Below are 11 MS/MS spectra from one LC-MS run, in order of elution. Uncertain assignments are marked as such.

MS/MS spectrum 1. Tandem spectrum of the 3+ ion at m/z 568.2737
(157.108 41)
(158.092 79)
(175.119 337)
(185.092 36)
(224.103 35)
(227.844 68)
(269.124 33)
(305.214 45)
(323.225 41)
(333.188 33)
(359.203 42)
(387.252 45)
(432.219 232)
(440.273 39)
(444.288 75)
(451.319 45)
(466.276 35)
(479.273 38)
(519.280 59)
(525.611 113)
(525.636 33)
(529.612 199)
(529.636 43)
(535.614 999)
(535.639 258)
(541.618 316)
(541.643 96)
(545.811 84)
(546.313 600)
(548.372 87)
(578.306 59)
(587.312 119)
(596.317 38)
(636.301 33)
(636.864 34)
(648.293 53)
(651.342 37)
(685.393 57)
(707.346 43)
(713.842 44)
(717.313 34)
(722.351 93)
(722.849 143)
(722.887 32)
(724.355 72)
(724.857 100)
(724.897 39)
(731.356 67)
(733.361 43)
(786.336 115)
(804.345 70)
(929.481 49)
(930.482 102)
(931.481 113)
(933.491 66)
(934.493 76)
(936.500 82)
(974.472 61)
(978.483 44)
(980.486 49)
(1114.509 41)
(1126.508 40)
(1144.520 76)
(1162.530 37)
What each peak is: {"175.119": "y1", "432.219": "y3", "648.293": "y5", "636.301": "b9^2", "157.108": "y1-H2O", "158.092": "y1-NH3", "717.313": "y6-H3PO4", "804.345": "y7-H3PO4", "1144.520": "y11-H3PO4", "685.393": "b4-NH3", "479.273": "b7-H3PO4^2", "587.312": "b9-H3PO4^2", "651.342": "b10-H3PO4^2", "535.614": "precursor-H3PO4^3", "305.214": "whole tag"}
Best hit: (+304.21)-RPGSVSS(+79.97)TDQER (likely, 70%); else (+304.21)-RPGSVS(+79.97)STDQER (unlikely, 25%)
Positional isomers that this scan does not fully resolve.
Source protein: Probable E3 ubiquitin-protein ligase IRF2BPL (IRF2BPL, Q9H1B7)

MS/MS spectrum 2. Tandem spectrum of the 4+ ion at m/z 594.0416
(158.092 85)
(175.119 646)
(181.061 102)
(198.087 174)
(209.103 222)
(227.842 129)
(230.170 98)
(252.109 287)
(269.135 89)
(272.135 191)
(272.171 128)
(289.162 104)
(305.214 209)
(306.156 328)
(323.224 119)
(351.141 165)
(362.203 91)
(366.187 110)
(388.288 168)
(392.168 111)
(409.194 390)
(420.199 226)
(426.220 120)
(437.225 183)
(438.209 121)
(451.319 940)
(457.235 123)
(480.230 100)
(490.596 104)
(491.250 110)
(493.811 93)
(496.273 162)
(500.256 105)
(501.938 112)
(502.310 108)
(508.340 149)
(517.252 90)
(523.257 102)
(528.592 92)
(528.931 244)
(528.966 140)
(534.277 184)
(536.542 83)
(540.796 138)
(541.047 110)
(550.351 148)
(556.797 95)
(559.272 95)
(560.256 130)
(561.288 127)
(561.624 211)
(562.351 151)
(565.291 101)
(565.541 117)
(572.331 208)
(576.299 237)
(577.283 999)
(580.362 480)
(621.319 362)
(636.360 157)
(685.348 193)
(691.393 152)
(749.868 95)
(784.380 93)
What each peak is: {"451.319": "y1", "580.362": "y2", "438.209": "y4^2", "500.256": "b5^2", "556.797": "b6^2", "621.319": "b7^2", "685.348": "b8^2", "457.235": "b8^3", "749.868": "b9^2", "562.351": "y2-H2O", "691.393": "y3-NH3", "491.250": "b5-H2O^2", "572.331": "b7-H3PO4^2", "636.360": "b8-H3PO4^2", "784.380": "b10-H3PO4^2", "305.214": "whole tag"}
Best hit: (+304.21)-RRSQS(+79.97)IEQES(+79.97)QEK(+304.21) (likely, 75%); else (+304.21)-RRS(+79.97)QSIEQES(+79.97)QEK(+304.21) (unlikely, 25%)
Positional isomers that this scan does not fully resolve.
Source protein: Pre-mRNA-splicing factor 38B (PRPF38B, Q5VTL8)

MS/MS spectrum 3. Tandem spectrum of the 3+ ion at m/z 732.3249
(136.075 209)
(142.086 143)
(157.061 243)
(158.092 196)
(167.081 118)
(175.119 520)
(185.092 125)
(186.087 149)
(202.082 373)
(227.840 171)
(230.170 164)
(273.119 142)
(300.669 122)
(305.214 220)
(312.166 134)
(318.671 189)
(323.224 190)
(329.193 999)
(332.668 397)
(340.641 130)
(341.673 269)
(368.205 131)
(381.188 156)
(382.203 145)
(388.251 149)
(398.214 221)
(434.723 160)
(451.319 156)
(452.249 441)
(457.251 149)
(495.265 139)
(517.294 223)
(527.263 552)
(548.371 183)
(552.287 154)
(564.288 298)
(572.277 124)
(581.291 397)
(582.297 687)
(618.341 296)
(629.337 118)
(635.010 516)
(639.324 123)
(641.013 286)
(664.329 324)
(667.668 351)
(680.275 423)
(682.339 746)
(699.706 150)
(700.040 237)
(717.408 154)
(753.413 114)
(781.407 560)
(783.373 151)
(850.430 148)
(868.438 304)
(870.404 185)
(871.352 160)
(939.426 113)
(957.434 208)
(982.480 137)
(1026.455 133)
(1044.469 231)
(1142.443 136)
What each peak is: {"175.119": "y1", "329.193": "y3", "680.275": "y6", "340.641": "y6^2", "1142.443": "y11", "452.249": "b1", "581.291": "b2", "682.339": "b3", "781.407": "b4", "868.438": "b5", "982.480": "b6", "158.092": "y1-NH3", "312.166": "y3-NH3", "398.214": "y4-H3PO4", "582.297": "y6-H3PO4", "783.373": "y8-H3PO4", "870.404": "y9-H3PO4", "957.434": "y10-H3PO4", "1044.469": "y11-H3PO4", "517.294": "b2-CH4SO", "618.341": "b3-CH4SO", "664.329": "b3-H2O", "717.408": "b4-CH4SO", "850.430": "b5-H2O", "753.413": "a4", "167.081": "int. PS-H2O", "185.092": "int. PS", "186.087": "int. NA", "202.082": "int. SN", "273.119": "int. SNA", "305.214": "whole tag"}
Best hit: (+304.21)-M(+15.99)ETVSNASSSSNPSS(+79.97)PGR (confident, 98%)
Calculated monoisotopic mass: 2193.9534 Da | Share of listed intensity explained: 58% | Source protein: Sister chromatid cohesion protein PDS5 homolog B (PDS5B, Q9NTI5)

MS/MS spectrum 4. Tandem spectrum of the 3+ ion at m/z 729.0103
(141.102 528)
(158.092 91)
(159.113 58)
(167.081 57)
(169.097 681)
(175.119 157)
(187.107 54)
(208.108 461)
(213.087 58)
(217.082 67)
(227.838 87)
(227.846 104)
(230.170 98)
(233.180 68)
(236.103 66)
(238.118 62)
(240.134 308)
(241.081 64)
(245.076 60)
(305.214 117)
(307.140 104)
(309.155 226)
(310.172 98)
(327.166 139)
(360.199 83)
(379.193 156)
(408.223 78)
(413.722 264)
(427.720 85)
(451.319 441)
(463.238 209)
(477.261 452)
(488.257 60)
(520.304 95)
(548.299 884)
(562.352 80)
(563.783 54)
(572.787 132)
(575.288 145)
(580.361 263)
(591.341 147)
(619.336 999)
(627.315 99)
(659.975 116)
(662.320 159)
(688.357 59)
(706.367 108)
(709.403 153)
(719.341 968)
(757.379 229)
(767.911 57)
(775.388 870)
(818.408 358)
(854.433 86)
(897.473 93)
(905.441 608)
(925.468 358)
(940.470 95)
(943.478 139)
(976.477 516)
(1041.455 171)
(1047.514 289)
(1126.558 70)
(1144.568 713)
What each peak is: {"175.119": "y1", "360.199": "y4", "488.257": "y5", "575.288": "y6", "662.320": "y7", "719.341": "y8", "818.408": "y9", "905.441": "y10", "976.477": "y11", "1047.514": "y12", "1144.568": "y13", "572.787": "y13^2", "477.261": "b2", "548.299": "b3", "619.336": "b4", "706.367": "b5", "1041.455": "b8", "158.092": "y1-NH3", "1126.558": "y13-H2O", "563.783": "y13-H2O^2", "688.357": "b5-H2O", "775.388": "b6-H3PO4", "943.478": "b8-H3PO4", "520.304": "a3", "591.341": "a4", "141.102": "int. PA-CO", "159.113": "int. SV-CO", "169.097": "int. PA", "187.107": "int. SV", "240.134": "int. APA", "327.166": "int. PAAS", "408.223": "int. PAPAA", "305.214": "whole tag"}
Best hit: (+304.21)-GDAASS(+79.97)PAPAASVGSSQGGAR (probable, 95%)
Calculated monoisotopic mass: 2184.0133 Da | Share of listed intensity explained: 70% | Source protein: Chromosome transmission fidelity protein 18 homolog (CHTF18, Q8WVB6)

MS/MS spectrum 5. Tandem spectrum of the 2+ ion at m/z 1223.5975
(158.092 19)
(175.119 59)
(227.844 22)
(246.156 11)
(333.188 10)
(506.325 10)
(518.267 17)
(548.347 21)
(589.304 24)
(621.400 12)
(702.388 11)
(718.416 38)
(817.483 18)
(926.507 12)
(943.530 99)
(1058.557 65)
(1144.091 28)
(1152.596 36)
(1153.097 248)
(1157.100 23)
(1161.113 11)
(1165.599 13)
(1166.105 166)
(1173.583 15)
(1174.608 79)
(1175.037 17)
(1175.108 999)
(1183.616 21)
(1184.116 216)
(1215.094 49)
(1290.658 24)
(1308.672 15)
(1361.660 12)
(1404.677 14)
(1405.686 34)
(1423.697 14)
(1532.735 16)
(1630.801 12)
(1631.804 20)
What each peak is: {"175.119": "y1", "246.156": "y2", "333.188": "y3", "518.267": "y5", "589.304": "y6", "702.388": "y7", "943.530": "y9", "1058.557": "y10", "1173.583": "y11", "1630.801": "y15", "548.347": "b2", "158.092": "y1-NH3", "926.507": "y9-NH3", "718.416": "b4-H3PO4", "817.483": "b5-H3PO4", "1290.658": "b9-H3PO4", "1405.686": "b10-H3PO4", "621.400": "a3", "1174.608": "precursor-H3PO4^2", "1215.094": "precursor-NH3^2", "1631.804": "y15+i"}
Best hit: (+304.21)-SRTS(+79.97)VQTEDDQLIAGQSAR (likely, 65%); else (+304.21)-SRT(+79.97)SVQTEDDQLIAGQSAR (unlikely, 25%); else (+304.21)-S(+79.97)RTSVQTEDDQLIAGQSAR (unlikely, 5%)
Positional isomers that this scan does not fully resolve.

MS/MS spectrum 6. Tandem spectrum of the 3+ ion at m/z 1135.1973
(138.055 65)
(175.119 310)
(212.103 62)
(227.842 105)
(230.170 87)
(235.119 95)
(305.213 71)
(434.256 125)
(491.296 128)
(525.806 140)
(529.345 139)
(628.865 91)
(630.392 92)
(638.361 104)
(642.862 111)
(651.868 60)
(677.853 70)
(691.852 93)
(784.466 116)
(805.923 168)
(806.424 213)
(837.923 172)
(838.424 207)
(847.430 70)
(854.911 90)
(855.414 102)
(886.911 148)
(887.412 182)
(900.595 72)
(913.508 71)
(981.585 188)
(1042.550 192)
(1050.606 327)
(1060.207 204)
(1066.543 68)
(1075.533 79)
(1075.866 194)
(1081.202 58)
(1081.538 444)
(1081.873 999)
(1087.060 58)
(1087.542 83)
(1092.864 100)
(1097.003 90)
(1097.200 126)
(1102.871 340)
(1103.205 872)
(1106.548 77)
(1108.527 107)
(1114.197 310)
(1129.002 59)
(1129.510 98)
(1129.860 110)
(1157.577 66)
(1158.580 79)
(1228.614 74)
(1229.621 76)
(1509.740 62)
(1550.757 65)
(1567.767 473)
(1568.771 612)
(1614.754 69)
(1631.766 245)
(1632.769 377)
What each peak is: {"175.119": "y1", "529.345": "y4", "630.392": "y5", "1106.548": "y9", "1631.766": "y14", "434.256": "b1", "981.585": "b3", "491.296": "b3^2", "691.852": "b6^2", "886.911": "b9^2", "784.466": "y7-CH4SO", "913.508": "y8-CH4SO", "1042.550": "y9-CH4SO", "1157.577": "y10-CH4SO", "1567.767": "y14-CH4SO", "1614.754": "y14-NH3", "1050.606": "b4-H3PO4", "525.806": "b4-H3PO4^2", "1228.614": "b5-NH3", "642.862": "b6-H3PO4^2", "837.923": "b9-H3PO4^2", "305.213": "whole tag", "838.424": "b9-H3PO4^2+i", "887.412": "b9^2+i", "1158.580": "y10-CH4SO+i", "1229.621": "b5-NH3+i", "1568.771": "y14-CH4SO+i", "1632.769": "y14+i"}
Best hit: (+304.21)-EK(+304.21)DS(+79.97)PHM(+15.99)QDPNQADEEAM(+15.99)TQIIR (probable, 90%)
Calculated monoisotopic mass: 3402.5718 Da | Share of listed intensity explained: 45% | Source protein: Nuclear transcription factor Y subunit alpha (NFYA, P23511)

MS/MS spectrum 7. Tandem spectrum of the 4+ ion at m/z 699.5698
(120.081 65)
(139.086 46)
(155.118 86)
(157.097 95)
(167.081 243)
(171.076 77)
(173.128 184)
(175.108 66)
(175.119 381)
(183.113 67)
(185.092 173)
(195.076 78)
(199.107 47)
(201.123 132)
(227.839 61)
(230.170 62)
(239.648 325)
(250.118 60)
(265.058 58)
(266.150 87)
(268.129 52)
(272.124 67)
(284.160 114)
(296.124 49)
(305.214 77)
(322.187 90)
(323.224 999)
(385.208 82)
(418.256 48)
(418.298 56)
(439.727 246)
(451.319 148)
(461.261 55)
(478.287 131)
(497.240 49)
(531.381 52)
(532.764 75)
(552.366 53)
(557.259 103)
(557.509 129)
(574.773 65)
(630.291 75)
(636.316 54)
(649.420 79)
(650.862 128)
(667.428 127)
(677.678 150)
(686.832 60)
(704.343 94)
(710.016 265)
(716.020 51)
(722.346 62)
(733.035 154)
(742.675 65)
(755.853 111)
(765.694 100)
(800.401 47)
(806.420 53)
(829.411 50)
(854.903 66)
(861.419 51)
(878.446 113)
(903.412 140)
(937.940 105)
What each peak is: {"175.119": "y1", "478.287": "y3", "239.648": "y3^2", "878.446": "y7", "439.727": "y7^2", "497.240": "y8^2", "630.291": "y10^2", "686.832": "y11^2", "418.298": "b1", "461.261": "y3-NH3", "704.343": "y5-H2O", "861.419": "y7-NH3", "272.124": "int. DGV", "120.081": "Imm-F", "305.214": "whole tag"}
Best hit: (+304.21)-LSTT(+79.97)PS(+79.97)PTSSLHEDGVEDFRR (unlikely, 20%); else (+304.21)-LS(+79.97)TTPS(+79.97)PTSSLHEDGVEDFRR (unlikely, 15%); else (+304.21)-LS(+79.97)TT(+79.97)PSPTSSLHEDGVEDFRR (unlikely, 10%); else (+304.21)-LST(+79.97)T(+79.97)PSPTSSLHEDGVEDFRR (unlikely, 5%)
Positional isomers that this scan does not fully resolve.

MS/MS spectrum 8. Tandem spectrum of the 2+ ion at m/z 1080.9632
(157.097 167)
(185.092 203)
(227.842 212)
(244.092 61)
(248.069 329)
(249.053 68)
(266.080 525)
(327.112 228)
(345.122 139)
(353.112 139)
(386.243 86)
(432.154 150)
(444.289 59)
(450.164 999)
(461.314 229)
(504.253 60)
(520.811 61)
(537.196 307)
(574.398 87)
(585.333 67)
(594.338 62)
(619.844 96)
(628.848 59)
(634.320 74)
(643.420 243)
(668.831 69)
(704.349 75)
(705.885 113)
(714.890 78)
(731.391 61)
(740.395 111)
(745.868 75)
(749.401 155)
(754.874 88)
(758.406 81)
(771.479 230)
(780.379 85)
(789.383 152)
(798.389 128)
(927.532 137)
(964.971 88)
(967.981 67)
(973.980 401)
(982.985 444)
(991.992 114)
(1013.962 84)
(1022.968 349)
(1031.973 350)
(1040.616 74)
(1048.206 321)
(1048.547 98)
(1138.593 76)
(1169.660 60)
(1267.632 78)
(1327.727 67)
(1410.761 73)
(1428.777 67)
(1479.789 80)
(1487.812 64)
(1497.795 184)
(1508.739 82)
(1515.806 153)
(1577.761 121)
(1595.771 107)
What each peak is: {"266.080": "y2", "353.112": "y3", "450.164": "y4", "537.196": "y5", "461.314": "b1", "574.398": "b2", "248.069": "y2-H2O", "432.154": "y4-H2O", "643.420": "b3-H3PO4", "771.479": "b4-H3PO4", "1138.593": "b7-H3PO4", "1267.632": "b8-H3PO4", "634.320": "b8-H3PO4^2", "1031.973": "precursor-H3PO4^2", "327.112": "int. PSC(+57.02)-H2O", "345.122": "int. PSC(+57.02)"}
Best hit: (+304.21)-RLS(+79.97)QSS(+79.97)LESATSPSC(+57.02)S (possible, 55%); else (+304.21)-RLS(+79.97)QS(+79.97)SLESATSPSC(+57.02)S (unlikely, 20%); else (+304.21)-RLS(+79.97)QSSLES(+79.97)ATSPSC(+57.02)S (unlikely, 10%); else (+304.21)-RLS(+79.97)QSSLESAT(+79.97)SPSC(+57.02)S (unlikely, 5%)
Positional isomers that this scan does not fully resolve.
Source protein: Regulating synaptic membrane exocytosis protein 3 (RIMS3, Q9UJD0)

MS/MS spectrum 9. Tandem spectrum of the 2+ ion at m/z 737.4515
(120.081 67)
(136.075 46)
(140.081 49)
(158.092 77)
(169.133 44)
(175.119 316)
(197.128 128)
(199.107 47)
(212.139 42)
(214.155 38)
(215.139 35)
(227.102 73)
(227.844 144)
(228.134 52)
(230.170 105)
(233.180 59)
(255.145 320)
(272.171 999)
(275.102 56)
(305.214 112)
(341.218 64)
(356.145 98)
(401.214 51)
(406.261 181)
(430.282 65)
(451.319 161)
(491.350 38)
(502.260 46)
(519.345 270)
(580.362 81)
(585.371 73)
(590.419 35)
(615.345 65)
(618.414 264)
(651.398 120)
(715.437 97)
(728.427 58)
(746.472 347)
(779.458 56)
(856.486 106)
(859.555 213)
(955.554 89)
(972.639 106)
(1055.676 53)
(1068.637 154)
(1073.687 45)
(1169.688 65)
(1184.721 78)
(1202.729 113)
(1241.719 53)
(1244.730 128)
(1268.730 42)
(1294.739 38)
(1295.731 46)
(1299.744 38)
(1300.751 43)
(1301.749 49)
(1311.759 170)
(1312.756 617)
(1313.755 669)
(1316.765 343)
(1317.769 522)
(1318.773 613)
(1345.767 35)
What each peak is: {"175.119": "y1", "272.171": "y2", "401.214": "y3", "502.260": "y4", "615.345": "y5", "728.427": "y6", "856.486": "y7", "955.554": "y8", "1068.637": "y9", "406.261": "b1", "519.345": "b2", "618.414": "b3", "746.472": "b4", "859.555": "b5", "972.639": "b6", "1073.687": "b7", "1202.729": "b8", "158.092": "y1-NH3", "255.145": "y2-NH3", "1055.676": "b7-H2O", "1184.721": "b8-H2O", "491.350": "a2", "590.419": "a3", "197.128": "int. LT-H2O", "199.107": "int. EP-CO", "215.139": "int. LT", "227.102": "int. EP", "228.134": "int. VQ", "341.218": "int. LVQ", "305.214": "whole tag"}
Best hit: (+304.21)-TLVQILTEPR (confident, 99%)
Calculated monoisotopic mass: 1472.8887 Da | Share of listed intensity explained: 48% | Source protein: ATP-dependent clpX-like chaperone, mitochondrial (CLPX, O76031)

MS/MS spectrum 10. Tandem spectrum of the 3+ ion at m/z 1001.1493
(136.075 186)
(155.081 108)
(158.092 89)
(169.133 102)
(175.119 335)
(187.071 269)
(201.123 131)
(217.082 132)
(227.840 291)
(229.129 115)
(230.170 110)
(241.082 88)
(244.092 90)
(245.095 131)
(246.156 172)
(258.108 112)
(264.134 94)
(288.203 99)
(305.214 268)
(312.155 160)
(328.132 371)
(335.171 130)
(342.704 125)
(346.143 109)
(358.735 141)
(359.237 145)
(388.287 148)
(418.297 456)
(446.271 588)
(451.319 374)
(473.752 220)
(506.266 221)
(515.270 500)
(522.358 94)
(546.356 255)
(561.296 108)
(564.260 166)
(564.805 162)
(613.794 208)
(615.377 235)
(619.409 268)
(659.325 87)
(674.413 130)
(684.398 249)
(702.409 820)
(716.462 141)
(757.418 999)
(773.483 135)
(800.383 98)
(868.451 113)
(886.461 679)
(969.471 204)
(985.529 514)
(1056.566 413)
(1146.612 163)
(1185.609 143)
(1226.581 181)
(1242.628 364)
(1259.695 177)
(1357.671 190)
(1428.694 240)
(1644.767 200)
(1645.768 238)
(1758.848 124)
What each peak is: {"175.119": "y1", "246.156": "y2", "359.237": "y3", "446.271": "y4", "561.296": "y5", "757.418": "y7", "886.461": "y8", "985.529": "y9", "1056.566": "y10", "1185.609": "y11", "1242.628": "y12", "1428.694": "y14", "1644.767": "y16", "418.297": "b1", "546.356": "b2", "800.383": "b4", "1357.671": "b9", "158.092": "y1-NH3", "229.129": "y2-NH3", "868.451": "y8-H2O", "615.377": "b3-H2O", "702.409": "b4-H3PO4", "1146.612": "b8-H3PO4", "1226.581": "b8-H2O", "1259.695": "b9-H3PO4", "187.071": "int. EG", "201.123": "int. TV", "217.082": "int. SE", "244.092": "int. GEG", "245.095": "int. PM(+15.99)", "258.108": "int. GEA", "312.155": "int. PVD", "328.132": "int. PM(+15.99)T-H2O", "346.143": "int. PM(+15.99)T", "305.214": "whole tag", "1645.768": "y16+i"}
Best hit: (+304.21)-IQSS(+79.97)PM(+15.99)TVISEGEGEAVEPVDSIAR (possible, 55%); else (+304.21)-IQS(+79.97)SPM(+15.99)TVISEGEGEAVEPVDSIAR (possible, 45%)
Positional isomers that this scan does not fully resolve.
Source protein: NHS-like protein 1 (NHSL1, Q5SYE7)

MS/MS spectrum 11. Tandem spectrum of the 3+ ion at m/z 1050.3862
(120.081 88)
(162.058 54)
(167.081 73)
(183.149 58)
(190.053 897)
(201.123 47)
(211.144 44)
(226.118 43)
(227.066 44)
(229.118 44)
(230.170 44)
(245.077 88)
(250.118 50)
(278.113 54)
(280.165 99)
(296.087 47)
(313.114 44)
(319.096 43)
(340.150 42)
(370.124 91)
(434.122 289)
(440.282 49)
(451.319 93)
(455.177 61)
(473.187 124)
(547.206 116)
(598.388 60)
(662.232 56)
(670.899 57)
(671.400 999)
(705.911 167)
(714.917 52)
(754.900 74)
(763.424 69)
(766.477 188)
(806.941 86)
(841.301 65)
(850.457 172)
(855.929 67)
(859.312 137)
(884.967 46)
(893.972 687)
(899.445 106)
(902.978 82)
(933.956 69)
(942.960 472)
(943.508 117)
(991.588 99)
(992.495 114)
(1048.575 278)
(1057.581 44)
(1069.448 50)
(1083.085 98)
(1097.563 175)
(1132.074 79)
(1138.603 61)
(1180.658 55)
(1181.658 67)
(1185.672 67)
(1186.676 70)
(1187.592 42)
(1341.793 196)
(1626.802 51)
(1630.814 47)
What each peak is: {"440.282": "a1", "120.081": "Imm-F"}
Best hit: (+304.21)-YFGFDDLS(+79.97)ES(+79.97)EDDEDDDC(+57.02)QVER (unlikely, 35%); else (+304.21)-Y(+79.97)FGFDDLS(+79.97)ESEDDEDDDC(+57.02)QVER (unlikely, 20%); else (+304.21)-Y(+79.97)FGFDDLSES(+79.97)EDDEDDDC(+57.02)QVER (unlikely, 5%)
Positional isomers that this scan does not fully resolve.

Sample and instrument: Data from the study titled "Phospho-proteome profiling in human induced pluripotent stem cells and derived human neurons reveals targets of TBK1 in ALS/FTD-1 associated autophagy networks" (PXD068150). Species: Homo sapiens. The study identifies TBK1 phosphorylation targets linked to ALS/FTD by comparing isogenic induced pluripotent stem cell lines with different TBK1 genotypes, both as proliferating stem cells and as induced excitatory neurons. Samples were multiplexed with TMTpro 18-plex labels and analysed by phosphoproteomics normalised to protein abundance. Recorded for this sample: method: TMTpro 18-plex, Orbitrap HCD MS2. Proteolytic enzyme: trypsin. Fragmentation was done with HCD.